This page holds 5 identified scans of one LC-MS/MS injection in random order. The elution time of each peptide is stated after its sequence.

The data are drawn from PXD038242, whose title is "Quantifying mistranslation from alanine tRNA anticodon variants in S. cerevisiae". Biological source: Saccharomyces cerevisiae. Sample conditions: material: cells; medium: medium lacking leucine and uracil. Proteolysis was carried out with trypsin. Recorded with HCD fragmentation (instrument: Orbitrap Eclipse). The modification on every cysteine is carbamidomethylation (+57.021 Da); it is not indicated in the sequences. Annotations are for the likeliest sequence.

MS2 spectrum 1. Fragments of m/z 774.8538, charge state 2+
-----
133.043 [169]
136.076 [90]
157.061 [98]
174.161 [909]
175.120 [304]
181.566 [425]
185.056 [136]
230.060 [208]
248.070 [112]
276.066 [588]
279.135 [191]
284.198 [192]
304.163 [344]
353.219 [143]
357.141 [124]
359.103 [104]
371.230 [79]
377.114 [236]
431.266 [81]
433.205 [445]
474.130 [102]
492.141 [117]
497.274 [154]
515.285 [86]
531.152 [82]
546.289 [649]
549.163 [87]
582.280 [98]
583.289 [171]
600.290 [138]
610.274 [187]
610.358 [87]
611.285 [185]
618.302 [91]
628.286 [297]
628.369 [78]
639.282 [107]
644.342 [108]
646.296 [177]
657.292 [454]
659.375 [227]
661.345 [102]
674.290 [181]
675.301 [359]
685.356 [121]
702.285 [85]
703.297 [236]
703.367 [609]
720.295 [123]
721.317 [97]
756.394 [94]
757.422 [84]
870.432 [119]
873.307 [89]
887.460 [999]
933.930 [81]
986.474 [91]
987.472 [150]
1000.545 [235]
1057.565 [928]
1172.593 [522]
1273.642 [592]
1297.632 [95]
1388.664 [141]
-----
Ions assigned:
mz,ion
887.460,y7
1057.565,y9
546.289,y4
1273.642,y11
276.066,b2
1172.593,y10
433.205,y3
304.163,y2
175.120,y1
377.114,b3
1000.545,y8
659.375,y5
133.043,a1
1388.664,y12
870.432,y7-17
492.141,b4
248.070,a2
359.103,b3-18
474.130,b4-18
756.394,y6-17
873.307,b8-17
549.163,b5
531.152,b5-18
Best match: CDTDGLNNIIEER
Estimated confidence: 0.99
Lower-ranked matches: nothing close
Recorded at 49.9 min

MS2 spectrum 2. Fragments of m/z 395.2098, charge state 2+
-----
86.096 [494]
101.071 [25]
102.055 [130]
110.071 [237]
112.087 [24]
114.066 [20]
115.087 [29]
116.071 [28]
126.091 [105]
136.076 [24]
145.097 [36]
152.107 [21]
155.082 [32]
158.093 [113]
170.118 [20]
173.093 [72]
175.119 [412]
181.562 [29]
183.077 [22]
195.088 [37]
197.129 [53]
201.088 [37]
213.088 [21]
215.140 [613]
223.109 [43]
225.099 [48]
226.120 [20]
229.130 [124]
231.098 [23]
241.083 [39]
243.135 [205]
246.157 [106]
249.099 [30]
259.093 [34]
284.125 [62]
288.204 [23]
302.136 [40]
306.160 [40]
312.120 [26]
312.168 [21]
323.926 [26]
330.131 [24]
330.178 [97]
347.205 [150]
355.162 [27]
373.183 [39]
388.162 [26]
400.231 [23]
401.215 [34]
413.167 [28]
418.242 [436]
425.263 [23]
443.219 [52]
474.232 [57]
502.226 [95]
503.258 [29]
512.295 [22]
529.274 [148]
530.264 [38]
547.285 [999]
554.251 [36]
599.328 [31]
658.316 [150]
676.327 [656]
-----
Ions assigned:
mz,ion
547.285,y5
676.327,y6
215.140,a2
86.096,L/I immonium
418.242,y4
175.119,y1
243.135,b2
347.205,y3
658.316,y6-18
529.274,y5-18
102.055,E immonium
229.130,y2-17
158.093,y1-17
246.157,y2
330.178,y3-17
173.093,int AT
284.125,int EAT-18
443.219,b4
302.136,int EAT
241.083,int EE-18
530.264,y5-17
201.088,int EA
145.097,int AT-28
259.093,int EE
401.215,y4-17
155.082,int AT-18
312.120,int EEA-18
330.131,int EEA
112.087,R-17 immonium
400.231,y4-18
231.098,int EE-28
183.077,int EA-18
Best match: LEEATAR
Estimated confidence: 0.99
Lower-ranked matches: nothing close
Likely interfering peptide: HSYAQSSHIR, 3+, precursor 395.86. Ions: b2 225.099, y2 288.204, b3 388.162, y3 425.263, y4 512.295, y5 599.328
Recorded at 10.4 min

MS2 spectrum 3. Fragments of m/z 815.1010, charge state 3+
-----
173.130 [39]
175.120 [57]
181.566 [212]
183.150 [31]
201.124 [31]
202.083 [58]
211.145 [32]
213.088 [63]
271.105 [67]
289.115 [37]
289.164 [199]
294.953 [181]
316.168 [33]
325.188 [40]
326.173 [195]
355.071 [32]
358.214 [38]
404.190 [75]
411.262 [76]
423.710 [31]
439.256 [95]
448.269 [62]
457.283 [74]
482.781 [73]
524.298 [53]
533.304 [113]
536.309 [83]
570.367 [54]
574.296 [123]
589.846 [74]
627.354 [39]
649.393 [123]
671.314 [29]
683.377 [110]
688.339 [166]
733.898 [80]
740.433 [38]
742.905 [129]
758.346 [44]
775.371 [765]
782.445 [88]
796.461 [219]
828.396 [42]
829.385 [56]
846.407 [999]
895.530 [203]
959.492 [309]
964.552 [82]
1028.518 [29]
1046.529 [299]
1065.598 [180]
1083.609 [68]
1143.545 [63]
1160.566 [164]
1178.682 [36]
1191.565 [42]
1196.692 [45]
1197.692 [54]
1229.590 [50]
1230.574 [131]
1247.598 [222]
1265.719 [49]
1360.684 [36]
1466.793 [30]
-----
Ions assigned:
mz,ion
846.407,y7
775.371,y6
959.492,y8
1046.529,y9
1247.598,y11
796.461,b7
895.530,b8
289.164,y2
326.173,b3
1065.598,b10-18
688.339,y5
1160.566,y10
1230.574,y11-17
574.296,y4
649.393,b6
683.377,int PDLPIF
439.256,b4
536.309,b5
964.552,b9-18
411.262,a4
404.190,y3
457.283,int PIFV
1083.609,b10
271.105,int SNS-18
213.088,int PD
1143.545,y10-17
202.083,int SN
175.120,y1
829.385,y7-17
1197.692,b11 isotope
1229.590,y11-18
1265.719,b12-18
1196.692,b11
758.346,y6-17
828.396,y7-18
173.130,int LS-28
358.214,int PIF
289.115,int SNS
1178.682,b11-18
1360.684,y12
211.145,b2
423.710,y7(2+)
201.124,int LS
183.150,a2
1466.793,b14-18
671.314,y5-17
1028.518,y9-18
Best match: IPDLPIFVSTLSNSLASNK[Acetyl]DNR
Estimated confidence: 0.99
Lower-ranked matches: nothing close
Recorded at 98.4 min

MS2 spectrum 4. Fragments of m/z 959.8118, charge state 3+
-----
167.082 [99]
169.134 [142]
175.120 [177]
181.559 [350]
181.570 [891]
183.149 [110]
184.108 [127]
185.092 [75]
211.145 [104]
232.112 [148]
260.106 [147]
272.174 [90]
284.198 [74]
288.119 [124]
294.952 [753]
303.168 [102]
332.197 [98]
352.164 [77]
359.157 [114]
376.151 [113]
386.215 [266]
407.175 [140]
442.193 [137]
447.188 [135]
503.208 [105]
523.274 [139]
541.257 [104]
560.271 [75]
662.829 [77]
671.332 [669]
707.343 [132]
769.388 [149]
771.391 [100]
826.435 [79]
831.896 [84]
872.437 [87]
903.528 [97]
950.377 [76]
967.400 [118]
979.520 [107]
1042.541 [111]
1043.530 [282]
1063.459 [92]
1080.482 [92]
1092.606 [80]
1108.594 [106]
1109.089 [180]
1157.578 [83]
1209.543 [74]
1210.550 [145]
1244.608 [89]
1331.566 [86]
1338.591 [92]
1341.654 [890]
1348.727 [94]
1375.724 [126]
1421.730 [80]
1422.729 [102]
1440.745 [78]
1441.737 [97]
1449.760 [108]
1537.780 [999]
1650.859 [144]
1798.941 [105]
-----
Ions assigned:
mz,ion
1537.780,y13
1341.654,y11
671.332,y11(2+)
386.215,y3
175.120,y1
769.388,y13(2+)
232.112,a2
260.106,b2
1650.859,y14
407.175,b3
523.274,y4
447.188,int PDYA
707.343,int PDYALF
967.400,b8
376.151,int PDY
1042.541,y8
183.149,int LP-28
503.208,b4-18
211.145,int LP
1422.729,y12-18
771.391,y6
167.082,int PS-18
332.197,int ALF
1063.459,b9-17
1080.482,b9
1244.608,y10
872.437,y7
1157.578,y9
950.377,b8-17
185.092,int PS
560.271,int PDYAL
1209.543,b10-18
Best match: QMFNPDYALFLPVPSDK[Acetyl]TTFHPNR
Estimated confidence: 0.99
Lower-ranked matches: nothing close
Recorded at 86.7 min

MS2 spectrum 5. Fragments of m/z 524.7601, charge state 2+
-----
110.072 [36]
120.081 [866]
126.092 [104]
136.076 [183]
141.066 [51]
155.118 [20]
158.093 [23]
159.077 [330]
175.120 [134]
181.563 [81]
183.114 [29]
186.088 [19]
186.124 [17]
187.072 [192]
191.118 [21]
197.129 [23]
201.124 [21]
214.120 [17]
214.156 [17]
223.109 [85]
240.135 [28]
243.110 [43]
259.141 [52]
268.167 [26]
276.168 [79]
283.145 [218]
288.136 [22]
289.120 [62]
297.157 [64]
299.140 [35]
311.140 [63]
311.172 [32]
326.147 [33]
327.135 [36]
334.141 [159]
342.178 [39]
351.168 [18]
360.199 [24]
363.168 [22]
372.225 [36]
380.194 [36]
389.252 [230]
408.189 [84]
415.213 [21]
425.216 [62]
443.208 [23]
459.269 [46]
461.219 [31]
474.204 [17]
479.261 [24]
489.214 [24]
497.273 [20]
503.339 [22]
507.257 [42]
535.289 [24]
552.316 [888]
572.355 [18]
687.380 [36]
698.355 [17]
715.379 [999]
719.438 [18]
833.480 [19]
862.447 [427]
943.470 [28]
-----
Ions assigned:
mz,ion
715.379,y5
552.316,y4
120.081,F immonium
862.447,y6
159.077,a2
389.252,y3
283.145,int FY-28
187.072,b2
136.076,Y immonium
334.141,b3
175.120,y1
276.168,y2
311.140,int FY
259.141,y2-17
372.225,y3-17
327.135,int YY
299.140,int YY-28
535.289,y4-17
158.093,y1-17
698.355,y5-17
474.204,int FYY
Best match: DAFYYLTR
Estimated confidence: 0.99
Lower-ranked matches: nothing close
Recorded at 55.9 min